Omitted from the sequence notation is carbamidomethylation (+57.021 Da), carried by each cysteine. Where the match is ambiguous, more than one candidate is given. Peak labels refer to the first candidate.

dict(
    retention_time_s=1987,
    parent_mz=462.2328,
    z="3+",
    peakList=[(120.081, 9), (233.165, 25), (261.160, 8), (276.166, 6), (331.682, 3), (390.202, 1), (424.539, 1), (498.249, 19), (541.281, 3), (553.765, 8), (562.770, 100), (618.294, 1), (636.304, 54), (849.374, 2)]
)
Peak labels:
y2 +TR	276.17
y5²⁺ +RTE	331.68
y8²⁺ +AFD	498.25
y9²⁺ +E	562.77
y10²⁺ +F	636.30
y10³⁺	424.54
b2 +LF	261.16
b3 +E	390.20
y9-H2O²⁺	553.77
a2	233.17
Imm-F	120.08
First choice: LFEAFDRTETR
Est. probability: 99%
Mods: none
Elemental formula: C61H93N17O20
Precursor mass error: -1.2 ppm
Intensity explained: 97%
Cleavages seen: 5 of 10
Measured neutral mass: 1383.677 Da

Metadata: Peptides were fragmented with HCD. Source: synthetic peptides.